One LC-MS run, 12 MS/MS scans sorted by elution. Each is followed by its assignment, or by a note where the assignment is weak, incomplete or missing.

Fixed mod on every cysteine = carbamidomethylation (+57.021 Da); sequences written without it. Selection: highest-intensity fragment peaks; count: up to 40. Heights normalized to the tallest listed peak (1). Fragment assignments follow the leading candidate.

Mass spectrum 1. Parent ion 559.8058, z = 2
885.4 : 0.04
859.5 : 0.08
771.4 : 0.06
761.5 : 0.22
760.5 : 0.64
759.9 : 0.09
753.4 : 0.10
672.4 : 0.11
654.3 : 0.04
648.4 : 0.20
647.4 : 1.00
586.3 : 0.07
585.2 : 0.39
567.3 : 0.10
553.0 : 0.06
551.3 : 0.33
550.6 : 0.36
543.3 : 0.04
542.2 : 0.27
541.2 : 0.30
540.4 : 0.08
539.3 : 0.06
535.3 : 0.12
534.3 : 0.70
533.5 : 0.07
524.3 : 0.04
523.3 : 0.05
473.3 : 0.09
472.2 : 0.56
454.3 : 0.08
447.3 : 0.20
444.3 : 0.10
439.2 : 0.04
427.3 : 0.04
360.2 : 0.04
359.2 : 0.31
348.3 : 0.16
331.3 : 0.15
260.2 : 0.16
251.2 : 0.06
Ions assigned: 348.3 is y3; 447.3 is y4; 534.3 is y5; 647.4 is y6; 760.5 is y7; 859.5 is y8; 260.2 is b3; 359.2 is b4; 472.2 is b5; 585.2 is b6; 672.4 is b7; 771.4 is b8; 885.4 is b9; 454.3 is b5-H2O; 567.3 is b6-H2O; 654.3 is b7-H2O; 753.4 is b8-H2O; 444.3 is a5; 550.6 is precursor-H2O^2; 360.2 is b4 iso1; 473.3 is b5 iso1; 535.3 is y5 iso1; 586.3 is b6 iso1; 648.4 is y6 iso1; 761.5 is y7 iso1
Proposed peptide: SGDVILSVNSK (0.99)
Modified residues: none
Taxon: Borreliella burgdorferi

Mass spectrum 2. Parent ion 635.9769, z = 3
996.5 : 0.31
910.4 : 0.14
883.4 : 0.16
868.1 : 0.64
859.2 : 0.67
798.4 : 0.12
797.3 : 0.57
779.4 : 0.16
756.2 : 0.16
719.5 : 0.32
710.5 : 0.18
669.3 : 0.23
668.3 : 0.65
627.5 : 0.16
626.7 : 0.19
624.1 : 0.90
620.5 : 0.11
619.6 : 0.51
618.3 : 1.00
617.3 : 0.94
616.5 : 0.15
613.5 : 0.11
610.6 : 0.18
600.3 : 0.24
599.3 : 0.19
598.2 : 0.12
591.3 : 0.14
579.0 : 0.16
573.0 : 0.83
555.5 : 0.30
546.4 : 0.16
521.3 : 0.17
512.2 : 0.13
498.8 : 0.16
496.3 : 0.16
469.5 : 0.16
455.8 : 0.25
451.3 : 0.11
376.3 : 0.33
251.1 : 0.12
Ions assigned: 496.3 is y4; 668.3 is y6; 797.3 is y7; 910.4 is y8; 455.8 is y8^2; 512.2 is y9^2; 619.6 is y11^2; 719.5 is y13^2; 868.1 is y16^2; 598.2 is b6; 883.4 is b9; 996.5 is b10; 498.8 is b10^2; 555.5 is b11^2; 779.4 is y7-H2O; 710.5 is y13-H2O^2; 251.1 is b3-H2O; 451.3 is b5-H2O; 546.4 is b11-H2O^2; 798.4 is y7 iso1
Proposed peptide: GNPTVEADVILEDGTYGR (0.99)
Modified residues: none
Taxon: Borreliella burgdorferi

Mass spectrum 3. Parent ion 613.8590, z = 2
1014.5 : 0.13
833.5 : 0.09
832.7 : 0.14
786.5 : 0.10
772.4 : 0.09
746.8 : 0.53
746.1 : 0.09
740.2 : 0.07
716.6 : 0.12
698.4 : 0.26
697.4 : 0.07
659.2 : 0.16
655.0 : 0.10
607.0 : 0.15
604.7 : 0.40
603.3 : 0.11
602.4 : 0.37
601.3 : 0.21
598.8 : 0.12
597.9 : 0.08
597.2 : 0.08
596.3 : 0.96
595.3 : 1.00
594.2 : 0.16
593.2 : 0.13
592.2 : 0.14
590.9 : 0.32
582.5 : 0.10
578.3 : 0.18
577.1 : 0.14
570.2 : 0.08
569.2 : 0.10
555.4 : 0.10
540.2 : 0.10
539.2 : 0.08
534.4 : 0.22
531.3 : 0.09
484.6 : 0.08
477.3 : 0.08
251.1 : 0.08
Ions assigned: 786.5 is y7; 1014.5 is y9; 697.4 is y6-H2O; 698.4 is y6-NH3; 604.7 is precursor-H2O^2
Proposed peptide: LVDIAQDVVVR (0.60); alternatively none of these (0.40)

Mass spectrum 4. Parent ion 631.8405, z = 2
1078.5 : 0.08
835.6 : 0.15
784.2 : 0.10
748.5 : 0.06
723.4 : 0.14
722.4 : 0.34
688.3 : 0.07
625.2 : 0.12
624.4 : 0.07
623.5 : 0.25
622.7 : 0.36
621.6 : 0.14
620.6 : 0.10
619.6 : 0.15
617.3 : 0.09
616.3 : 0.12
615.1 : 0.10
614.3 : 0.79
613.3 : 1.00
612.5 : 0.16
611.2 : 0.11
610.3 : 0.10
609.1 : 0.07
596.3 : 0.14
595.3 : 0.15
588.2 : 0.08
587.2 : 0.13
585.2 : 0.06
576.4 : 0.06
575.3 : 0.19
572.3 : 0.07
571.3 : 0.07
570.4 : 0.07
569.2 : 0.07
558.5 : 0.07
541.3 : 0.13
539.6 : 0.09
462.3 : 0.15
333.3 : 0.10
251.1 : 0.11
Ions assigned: 333.3 is y3; 462.3 is y4; 722.4 is y6; 835.6 is y7; 1078.5 is y9; 541.3 is b5; 688.3 is b6; 558.5 is y5-NH3; 575.3 is y5 or y10^2; 622.7 is precursor-H2O^2; 723.4 is y6 iso1
Proposed peptide: LANELFLESAR (0.99)
Modified residues: none
Taxon: Borreliella burgdorferi

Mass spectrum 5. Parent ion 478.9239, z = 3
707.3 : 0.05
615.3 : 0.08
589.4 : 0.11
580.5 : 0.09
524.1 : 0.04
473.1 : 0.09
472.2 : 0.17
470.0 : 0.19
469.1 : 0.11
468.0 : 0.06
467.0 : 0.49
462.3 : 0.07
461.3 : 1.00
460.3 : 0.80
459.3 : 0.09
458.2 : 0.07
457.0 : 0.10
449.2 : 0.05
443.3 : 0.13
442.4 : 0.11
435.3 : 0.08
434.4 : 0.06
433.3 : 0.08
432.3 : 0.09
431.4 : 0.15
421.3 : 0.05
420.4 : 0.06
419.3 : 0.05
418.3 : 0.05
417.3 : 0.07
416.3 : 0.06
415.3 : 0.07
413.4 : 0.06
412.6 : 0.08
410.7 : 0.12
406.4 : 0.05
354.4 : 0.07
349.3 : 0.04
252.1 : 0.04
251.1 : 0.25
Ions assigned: 707.3 is y6; 354.4 is y6^2; 410.7 is y7^2; 589.4 is y10^2; 615.3 is b6; 415.3 is b8^2; 580.5 is y10-H2O^2; 457.0 is b9-H2O^2
Proposed peptide: ASVPLFITTNSER (0.90)
Modified residues: none
Taxon: Borreliella burgdorferi

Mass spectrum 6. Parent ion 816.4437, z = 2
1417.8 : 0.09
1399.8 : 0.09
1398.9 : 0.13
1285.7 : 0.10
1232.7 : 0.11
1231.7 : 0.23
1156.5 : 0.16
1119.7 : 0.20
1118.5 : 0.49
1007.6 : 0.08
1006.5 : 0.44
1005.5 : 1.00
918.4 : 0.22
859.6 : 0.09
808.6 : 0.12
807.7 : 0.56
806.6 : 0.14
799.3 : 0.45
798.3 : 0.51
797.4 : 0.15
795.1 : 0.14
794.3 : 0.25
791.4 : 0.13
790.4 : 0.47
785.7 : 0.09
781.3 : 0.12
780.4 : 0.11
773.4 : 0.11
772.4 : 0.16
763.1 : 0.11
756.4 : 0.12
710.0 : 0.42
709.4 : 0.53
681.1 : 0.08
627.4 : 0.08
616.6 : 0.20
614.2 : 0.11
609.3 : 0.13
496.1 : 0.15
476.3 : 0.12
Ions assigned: 476.3 is y4; 790.4 is y7; 918.4 is y8; 1005.5 is y9; 1118.5 is y10; 1231.7 is y11; 681.1 is y12^2; 1417.8 is y13; 709.4 is y13^2; 627.4 is b6; 1156.5 is b11; 1285.7 is b12; 772.4 is y7-H2O; 609.3 is b6-H2O; 807.7 is precursor-H2O^2; 791.4 is y7 iso1; 1006.5 is y9 iso1; 1119.7 is y10 iso1; 1232.7 is y11 iso1
Proposed peptide: TLGELISKNAEELSK (0.99)
Modified residues: none
Taxon: Borreliella burgdorferi

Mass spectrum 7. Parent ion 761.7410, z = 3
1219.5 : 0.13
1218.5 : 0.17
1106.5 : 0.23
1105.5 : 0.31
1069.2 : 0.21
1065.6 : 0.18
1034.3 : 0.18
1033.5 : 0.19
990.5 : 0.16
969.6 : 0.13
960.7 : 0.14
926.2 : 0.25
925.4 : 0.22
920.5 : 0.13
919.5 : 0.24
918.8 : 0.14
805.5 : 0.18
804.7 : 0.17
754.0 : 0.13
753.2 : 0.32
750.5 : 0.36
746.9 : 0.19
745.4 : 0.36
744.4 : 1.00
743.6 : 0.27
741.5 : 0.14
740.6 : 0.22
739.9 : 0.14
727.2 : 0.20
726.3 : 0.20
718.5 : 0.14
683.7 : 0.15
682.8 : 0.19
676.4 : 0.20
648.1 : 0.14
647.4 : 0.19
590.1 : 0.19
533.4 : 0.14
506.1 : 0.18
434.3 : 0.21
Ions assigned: 434.3 is y4; 676.4 is y6; 805.5 is y7; 919.5 is y8; 990.5 is y9; 1105.5 is y10; 1218.5 is y11; 1065.6 is b10; 533.4 is b10^2; 590.1 is b11^2; 647.4 is b12^2; 739.9 is b14^2; 804.7 is b15^2; 1033.5 is b19^2; 1069.2 is b20^2; 920.5 is y8 iso1; 1106.5 is y10 iso1; 1219.5 is y11 iso1
Proposed peptide: IKNPITGEIVLDANEEISEAK (0.90)
Modified residues: none
Taxon: Borreliella burgdorferi

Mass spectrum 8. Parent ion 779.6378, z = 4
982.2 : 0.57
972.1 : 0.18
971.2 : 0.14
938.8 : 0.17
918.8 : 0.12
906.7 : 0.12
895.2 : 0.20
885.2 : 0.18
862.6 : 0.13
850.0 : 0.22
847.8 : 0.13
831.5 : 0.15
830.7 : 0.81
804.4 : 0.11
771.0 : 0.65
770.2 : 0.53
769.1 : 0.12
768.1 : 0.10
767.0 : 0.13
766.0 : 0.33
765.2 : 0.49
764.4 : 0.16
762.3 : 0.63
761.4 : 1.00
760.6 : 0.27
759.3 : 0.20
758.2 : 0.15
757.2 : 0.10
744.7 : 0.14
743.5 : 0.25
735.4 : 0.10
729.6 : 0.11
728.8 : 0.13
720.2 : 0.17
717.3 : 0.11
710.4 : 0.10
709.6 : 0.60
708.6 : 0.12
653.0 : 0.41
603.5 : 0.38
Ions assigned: 603.5 is y12^2; 653.0 is y13^2; 709.6 is y14^2; 830.7 is y16^2; 895.2 is y17^2; 938.8 is y18^2; 982.2 is y19^2; 850.0 is b14^2; 906.7 is b15^2
Proposed peptide: YKIEEEDFVSSEIEIVPAGTAKDVGFDK (0.90)
Modified residues: none
Taxon: Borreliella burgdorferi

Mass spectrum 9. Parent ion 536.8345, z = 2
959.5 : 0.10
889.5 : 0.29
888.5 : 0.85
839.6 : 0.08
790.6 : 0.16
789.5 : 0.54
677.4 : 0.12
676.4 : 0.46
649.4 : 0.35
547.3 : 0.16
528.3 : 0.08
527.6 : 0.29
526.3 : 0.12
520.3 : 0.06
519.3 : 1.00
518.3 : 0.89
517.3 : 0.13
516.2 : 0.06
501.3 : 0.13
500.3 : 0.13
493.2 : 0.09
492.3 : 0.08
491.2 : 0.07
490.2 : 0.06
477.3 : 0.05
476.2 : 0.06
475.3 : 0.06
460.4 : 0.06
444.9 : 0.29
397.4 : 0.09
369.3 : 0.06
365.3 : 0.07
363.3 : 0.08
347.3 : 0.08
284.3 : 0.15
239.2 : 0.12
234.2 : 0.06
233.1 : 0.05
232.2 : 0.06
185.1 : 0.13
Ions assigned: 234.2 is y2; 347.3 is y3; 460.4 is y4; 547.3 is y5; 676.4 is y6; 789.5 is y7; 888.5 is y8; 444.9 is y8^2; 959.5 is y9; 185.1 is b2; 284.3 is b3; 397.4 is b4; 526.3 is b5; 839.6 is b8; 369.3 is a4; 677.4 is y6 iso1; 790.6 is y7 iso1; 889.5 is y8 iso1
Proposed peptide: IAVLESLLSK (0.99)
Modified residues: none
Taxon: Borreliella burgdorferi

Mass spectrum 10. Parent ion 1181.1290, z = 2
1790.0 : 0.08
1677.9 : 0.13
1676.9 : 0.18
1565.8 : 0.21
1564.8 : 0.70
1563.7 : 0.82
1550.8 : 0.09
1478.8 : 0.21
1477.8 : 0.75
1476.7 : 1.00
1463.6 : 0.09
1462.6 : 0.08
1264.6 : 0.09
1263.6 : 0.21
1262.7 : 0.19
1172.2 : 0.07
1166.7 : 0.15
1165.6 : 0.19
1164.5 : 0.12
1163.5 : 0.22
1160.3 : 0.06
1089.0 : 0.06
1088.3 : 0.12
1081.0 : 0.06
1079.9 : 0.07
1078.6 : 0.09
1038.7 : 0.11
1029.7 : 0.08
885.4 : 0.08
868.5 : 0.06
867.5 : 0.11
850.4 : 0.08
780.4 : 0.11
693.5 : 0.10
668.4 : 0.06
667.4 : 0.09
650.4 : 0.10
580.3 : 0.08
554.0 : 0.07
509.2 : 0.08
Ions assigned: 509.2 is y5; 580.3 is y6; 693.5 is y7; 1078.6 is y11; 1165.6 is y12; 1476.7 is y15; 1563.7 is y16; 1676.9 is y17; 1790.0 is y18; 1038.7 is y21^2; 1088.3 is y22^2; 885.4 is b9; 1029.7 is y21-H2O^2; 667.4 is b7-H2O; 780.4 is b8-H2O; 867.5 is b9-H2O; 1172.2 is precursor-H2O^2; 1166.7 is y12 iso1; 1477.8 is y15 iso1; 1564.8 is y16 iso1; 1677.9 is y17 iso1
Proposed peptide: SVVGNDLLSPTLSNSAILASFGAK (0.90)
Modified residues: none

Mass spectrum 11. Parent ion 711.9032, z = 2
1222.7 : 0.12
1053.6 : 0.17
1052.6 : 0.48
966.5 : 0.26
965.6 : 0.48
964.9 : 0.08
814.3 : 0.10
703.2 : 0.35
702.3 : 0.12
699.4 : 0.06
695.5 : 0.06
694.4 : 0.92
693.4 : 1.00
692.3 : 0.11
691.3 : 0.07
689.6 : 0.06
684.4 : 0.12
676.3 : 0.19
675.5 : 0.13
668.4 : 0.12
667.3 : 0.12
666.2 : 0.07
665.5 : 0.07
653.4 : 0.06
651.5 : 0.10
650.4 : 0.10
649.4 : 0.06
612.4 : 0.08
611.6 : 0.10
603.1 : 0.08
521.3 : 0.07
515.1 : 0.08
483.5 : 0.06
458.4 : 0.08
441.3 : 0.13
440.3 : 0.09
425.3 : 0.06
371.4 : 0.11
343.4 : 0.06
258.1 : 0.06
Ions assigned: 521.3 is y5; 684.4 is y6; 965.6 is y9; 483.5 is y9^2; 1052.6 is y10; 1222.7 is y12; 258.1 is b3; 371.4 is b4; 458.4 is b5; 667.3 is y6-NH3; 440.3 is b5-H2O; 650.4 is b7-H2O; 343.4 is a4; 703.2 is precursor-H2O^2; 966.5 is y9 iso1; 1053.6 is y10 iso1
Proposed peptide: SLGLSPLAYIGGFK (0.99)
Modified residues: none
Taxon: Borreliella burgdorferi

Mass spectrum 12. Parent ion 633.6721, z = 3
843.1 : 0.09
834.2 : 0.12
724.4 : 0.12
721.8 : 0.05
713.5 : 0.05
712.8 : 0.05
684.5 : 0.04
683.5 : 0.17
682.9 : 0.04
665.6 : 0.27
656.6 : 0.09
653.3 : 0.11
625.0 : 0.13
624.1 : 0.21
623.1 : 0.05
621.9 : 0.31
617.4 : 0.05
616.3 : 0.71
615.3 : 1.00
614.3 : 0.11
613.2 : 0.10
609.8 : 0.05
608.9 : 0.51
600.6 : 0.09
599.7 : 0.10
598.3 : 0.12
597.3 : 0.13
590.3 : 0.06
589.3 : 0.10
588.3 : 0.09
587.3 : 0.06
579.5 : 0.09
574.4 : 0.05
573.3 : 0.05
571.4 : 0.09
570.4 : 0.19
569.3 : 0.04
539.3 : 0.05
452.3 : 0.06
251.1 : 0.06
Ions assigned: 452.3 is y3; 539.3 is y4; 653.3 is y5; 608.9 is y10^2; 665.6 is y11^2; 721.8 is y12^2; 843.1 is y14^2; 570.4 is b5; 683.5 is b6; 588.3 is b10^2; 624.1 is b11^2; 656.6 is y11-H2O^2; 579.5 is b10-H2O^2; 724.4 is y6 or b13^2; 571.4 is b5 iso1; 684.5 is b6 iso1
Proposed peptide: LTEIILPFTFANSYNR (0.90); alternatively LTEIIIPFTFANSYNR (0.05)
Mass alone cannot separate the I and L versions.
Modified residues: none

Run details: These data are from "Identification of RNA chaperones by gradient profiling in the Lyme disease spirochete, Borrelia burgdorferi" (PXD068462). Species of origin: Borreliella burgdorferi. Cell lysate separated on 10-40% glycerol gradient into 20 fractions; filter-aided SDS/urea digestion with trypsin, C18 desalting; nanoAcquity BEH C18 nanoLC, LTQ Orbitrap Velos, top-10 data-dependent CID, label-free. The sample: run type: fraction series; strain: B31-5A4; material: cell lysate; medium: BSK-II medium; extract: glycerol gradient 10-40% fraction; fraction: fraction 5. The protein sample was treated with trypsin for digestion. The instrument in this experiment was LTQ Orbitrap Velos; ions were fragmented by CID. MS2 resolution: low (0.5 m/z tolerance).